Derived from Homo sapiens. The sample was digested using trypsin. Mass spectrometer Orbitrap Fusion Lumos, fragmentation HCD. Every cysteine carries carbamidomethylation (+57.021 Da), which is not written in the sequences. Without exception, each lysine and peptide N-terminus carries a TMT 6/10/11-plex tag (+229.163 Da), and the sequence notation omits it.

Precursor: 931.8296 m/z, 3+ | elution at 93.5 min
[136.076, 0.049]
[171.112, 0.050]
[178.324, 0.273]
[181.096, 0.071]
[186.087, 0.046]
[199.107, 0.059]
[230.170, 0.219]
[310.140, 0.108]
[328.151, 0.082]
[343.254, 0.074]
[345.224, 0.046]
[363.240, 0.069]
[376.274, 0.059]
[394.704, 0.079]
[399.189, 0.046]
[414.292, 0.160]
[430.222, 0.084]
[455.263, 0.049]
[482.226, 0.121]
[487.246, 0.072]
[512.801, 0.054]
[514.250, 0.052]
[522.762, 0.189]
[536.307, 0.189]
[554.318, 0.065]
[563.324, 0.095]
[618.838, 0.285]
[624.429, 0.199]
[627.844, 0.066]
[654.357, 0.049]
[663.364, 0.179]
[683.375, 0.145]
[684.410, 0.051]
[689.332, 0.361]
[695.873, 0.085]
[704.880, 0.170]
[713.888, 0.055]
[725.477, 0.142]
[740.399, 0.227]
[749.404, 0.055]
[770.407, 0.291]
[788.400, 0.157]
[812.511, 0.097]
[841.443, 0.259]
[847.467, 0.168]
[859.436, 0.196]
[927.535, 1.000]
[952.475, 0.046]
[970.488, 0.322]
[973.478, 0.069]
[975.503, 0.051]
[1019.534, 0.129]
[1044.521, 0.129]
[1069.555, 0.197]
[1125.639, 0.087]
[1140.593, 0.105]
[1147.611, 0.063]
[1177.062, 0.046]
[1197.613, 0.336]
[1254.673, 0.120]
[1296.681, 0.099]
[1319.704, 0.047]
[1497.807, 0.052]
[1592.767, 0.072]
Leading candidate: LAPITSDPTEATAVGAVEASFKC
Estimated probability: 99%
Chemical formula: C117[13C]8H203N27[15N]2O40S; Monoisotopic mass: 2792.4672 Da; Intensity explained: 53%; Bond coverage: 17 of 22; Taxon: Homo sapiens; Precursor neutral mass: 2792.467 Da; Residues the ladder does not order: P3-I4, P8-T9, A11-A13, K22-C23
Assigned peaks: 536.307 is y2; 683.375 is y3; 770.407 is y4; 841.443 is y5; 970.488 is y6; 1069.555 is y7; 1140.593 is y8; 1197.613 is y9; 1296.681 is y10; 343.254 is b1; 414.292 is b2; 624.429 is b4; 725.477 is b5; 812.511 is b6; 927.535 is b7; 1125.639 is b9; 1254.673 is b10; 1497.807 is b13; 952.475 is y6-H2O; 171.112 is int AV; 181.096 is int PT-H2O; 199.107 is int PT; 310.140 is int PTE-H2O; 328.151 is int PTE; 399.189 is int PTEA; 514.250 is int PITSD; 230.170 is tag ion